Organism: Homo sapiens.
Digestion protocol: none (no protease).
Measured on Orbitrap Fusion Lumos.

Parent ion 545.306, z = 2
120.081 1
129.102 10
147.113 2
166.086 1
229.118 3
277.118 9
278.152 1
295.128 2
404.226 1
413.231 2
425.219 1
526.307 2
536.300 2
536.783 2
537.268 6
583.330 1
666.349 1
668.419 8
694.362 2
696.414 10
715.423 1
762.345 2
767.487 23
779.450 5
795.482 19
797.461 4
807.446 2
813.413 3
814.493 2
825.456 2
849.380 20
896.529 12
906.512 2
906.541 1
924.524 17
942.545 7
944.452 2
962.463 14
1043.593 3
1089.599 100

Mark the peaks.
120.081 (imm F), 166.086 (y1), 277.118 (y2-H2O), 295.128 (y2), 526.307 (b5), 536.300 (precursor-H2O^2), 583.330 (b6), 668.419 (a7), 696.414 (b7), 767.487 (a8), 795.482 (b8), 896.529 (a9), 906.512 (b9-H2O), 924.524 (b9), 1089.599 (precursor)

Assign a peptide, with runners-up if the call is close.
RPSGKGIVEF
ID confidence: confident, 99%